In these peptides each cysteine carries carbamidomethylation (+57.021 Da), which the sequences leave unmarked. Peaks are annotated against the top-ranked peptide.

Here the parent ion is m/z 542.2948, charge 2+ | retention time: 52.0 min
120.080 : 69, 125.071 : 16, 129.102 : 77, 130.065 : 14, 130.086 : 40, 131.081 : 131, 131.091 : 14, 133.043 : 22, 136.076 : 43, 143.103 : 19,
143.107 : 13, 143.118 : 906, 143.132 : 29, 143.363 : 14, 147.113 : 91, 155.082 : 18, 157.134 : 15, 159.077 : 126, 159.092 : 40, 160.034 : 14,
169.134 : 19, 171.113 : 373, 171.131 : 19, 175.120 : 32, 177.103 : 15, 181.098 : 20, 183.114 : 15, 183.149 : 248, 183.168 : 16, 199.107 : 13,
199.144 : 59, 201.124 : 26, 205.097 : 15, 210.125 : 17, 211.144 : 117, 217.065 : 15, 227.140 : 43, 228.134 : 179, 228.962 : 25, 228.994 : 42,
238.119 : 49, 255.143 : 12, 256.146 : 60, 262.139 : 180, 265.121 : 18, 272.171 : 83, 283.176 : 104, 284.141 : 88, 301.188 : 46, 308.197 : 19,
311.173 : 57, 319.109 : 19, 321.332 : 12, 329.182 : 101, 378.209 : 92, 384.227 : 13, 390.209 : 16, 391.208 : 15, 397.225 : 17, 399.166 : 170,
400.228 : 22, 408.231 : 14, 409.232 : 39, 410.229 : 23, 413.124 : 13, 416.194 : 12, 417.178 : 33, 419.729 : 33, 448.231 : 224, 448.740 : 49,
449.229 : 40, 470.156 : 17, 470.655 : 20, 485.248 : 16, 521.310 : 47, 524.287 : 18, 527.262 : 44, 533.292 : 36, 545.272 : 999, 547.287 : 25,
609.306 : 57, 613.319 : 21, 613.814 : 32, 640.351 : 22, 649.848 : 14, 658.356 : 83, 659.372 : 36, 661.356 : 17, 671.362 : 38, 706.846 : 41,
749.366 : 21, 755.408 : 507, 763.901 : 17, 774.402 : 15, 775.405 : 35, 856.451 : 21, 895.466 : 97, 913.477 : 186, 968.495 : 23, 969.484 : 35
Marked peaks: {"y1 +K": 147.11, "y2 +D": 262.14, "y4 +PW": 545.27, "y5 +L": 658.36, "y6 +P": 755.41, "y6^2+": 378.21, "y7 +T": 856.45, "y8 +G": 913.48, "b2 +GL": 171.11, "b3 +G": 228.13, "b4 +T": 329.18, "y1-H2O": 129.10, "y1-NH3": 130.09, "y4-H2O": 527.26, "y5-H2O": 640.35, "y7-H2O^2+": 419.73, "y8-H2O": 895.47, "b3-H2O": 210.13, "b4-H2O": 311.17, "b6-H2O": 521.31, "a2": 143.12, "a4": 301.19, "prec-H2O^2+": 533.29, "int(GT-CO)": 131.08, "int(GT)": 159.08, "int(TP-H2O)": 181.10, "int(PL-CO)": 183.15, "int(TP)": 199.11, "int(PL)": 211.14, "int(PW-CO)": 256.15, "int(PW)": 284.14, "int(PLP)": 308.20, "int(LPW)": 397.23, "int(PWD)": 399.17, "int(PLPWD)": 609.31, "W immonium": 159.09}
Assignment: GLGTPLPWDK (confidence 99%)
Modified residues: none
Calculated mass: 1082.5760 Da
Explained intensity: 74%
Backbone bonds with an ion: 7 of 9
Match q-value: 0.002
Neutral mass: 1082.575 Da

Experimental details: Recorded for this sample: organism: Metallosphaera javensis and Candidatus Micrarchaeota ARM-1; material: whole cells; treatment: co-culture with symbiont ARM-1. Cleaved with trypsin. How were the spectra acquired? On Orbitrap Exploris 480, using HCD.